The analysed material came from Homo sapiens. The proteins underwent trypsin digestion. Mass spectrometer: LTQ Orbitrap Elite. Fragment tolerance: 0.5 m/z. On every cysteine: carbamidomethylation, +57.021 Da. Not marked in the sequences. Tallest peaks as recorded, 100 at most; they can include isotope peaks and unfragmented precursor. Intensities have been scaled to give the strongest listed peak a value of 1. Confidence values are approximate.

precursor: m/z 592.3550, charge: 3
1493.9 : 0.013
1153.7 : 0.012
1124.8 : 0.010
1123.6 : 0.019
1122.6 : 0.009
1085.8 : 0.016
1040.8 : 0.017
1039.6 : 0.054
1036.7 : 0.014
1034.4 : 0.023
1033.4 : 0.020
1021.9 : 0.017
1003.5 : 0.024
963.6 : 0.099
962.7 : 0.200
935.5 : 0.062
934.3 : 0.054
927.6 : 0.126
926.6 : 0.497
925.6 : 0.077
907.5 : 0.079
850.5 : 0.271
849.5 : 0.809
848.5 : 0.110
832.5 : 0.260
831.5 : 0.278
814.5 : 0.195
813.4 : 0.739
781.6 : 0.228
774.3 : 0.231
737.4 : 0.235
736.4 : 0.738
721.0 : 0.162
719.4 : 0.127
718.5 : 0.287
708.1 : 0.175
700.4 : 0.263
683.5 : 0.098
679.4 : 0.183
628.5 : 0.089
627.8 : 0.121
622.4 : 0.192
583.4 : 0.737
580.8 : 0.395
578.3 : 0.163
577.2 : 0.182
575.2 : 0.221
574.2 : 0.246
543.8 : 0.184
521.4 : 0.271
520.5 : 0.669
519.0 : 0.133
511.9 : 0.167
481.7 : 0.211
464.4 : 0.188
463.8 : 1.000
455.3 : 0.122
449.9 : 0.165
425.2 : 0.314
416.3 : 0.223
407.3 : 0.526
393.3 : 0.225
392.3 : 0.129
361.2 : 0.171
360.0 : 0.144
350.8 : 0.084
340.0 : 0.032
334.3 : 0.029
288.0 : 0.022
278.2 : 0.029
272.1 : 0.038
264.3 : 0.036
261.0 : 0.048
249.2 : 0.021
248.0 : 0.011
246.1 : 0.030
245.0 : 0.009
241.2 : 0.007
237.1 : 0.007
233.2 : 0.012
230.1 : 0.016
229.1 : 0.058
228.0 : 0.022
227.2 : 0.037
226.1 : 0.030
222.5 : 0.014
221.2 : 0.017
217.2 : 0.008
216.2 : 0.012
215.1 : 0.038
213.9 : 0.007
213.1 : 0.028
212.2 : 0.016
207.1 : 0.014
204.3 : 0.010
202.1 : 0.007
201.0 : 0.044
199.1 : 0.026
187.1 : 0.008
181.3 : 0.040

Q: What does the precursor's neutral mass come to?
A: The neutral mass is 1774.043 Da, from (m/z − 1.00728) × 3.

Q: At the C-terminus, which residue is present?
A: Lysine (K).

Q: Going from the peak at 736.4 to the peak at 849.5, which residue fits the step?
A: The gap is 113.1, which matches leucine or isoleucine (L/I), residue mass 113.1.

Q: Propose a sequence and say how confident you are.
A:
1. DLK[Label:2H(4)]PQNLLINTEGAIK[Label:2H(4)] [firm]

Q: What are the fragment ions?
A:
m/z 181.3: b3++
m/z 229.1: b2+
m/z 264.3: y2+
m/z 350.8: b6++
m/z 361.2: b3+
m/z 392.3: y4+
m/z 407.3: b7++
m/z 416.3: y8-H2O++
m/z 425.2: y8++
m/z 455.3: b8-NH3++ or b8-H2O++
m/z 463.8: b8++
m/z 481.7: y9++
m/z 520.5: b9++
m/z 577.2: b10++
m/z 622.4: y6+
m/z 627.8: b11++
m/z 683.5: b12-H2O++ or b6-NH3+
m/z 700.4: b6+
m/z 708.1: y13++
m/z 718.5: y7-H2O+
m/z 721.0: b13++
m/z 736.4: y7+
m/z 737.4: y7+ isotope
m/z 774.3: y14++
m/z 813.4: b7+ or b15++
m/z 831.5: y8-H2O+
m/z 849.5: y8+
m/z 850.5: y8+ isotope
m/z 926.6: b8+
m/z 927.6: b8+ isotope
m/z 962.7: y9+
m/z 963.6: y9+ isotope
m/z 1039.6: b9+
m/z 1040.8: b9+ isotope
m/z 1153.7: b10+

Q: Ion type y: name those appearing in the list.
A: y2, y4, y6, y7, y8, y9, y13 and y14.

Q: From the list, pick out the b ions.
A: b2, b3, b6, b7, b8, b9, b10, b11 and b13.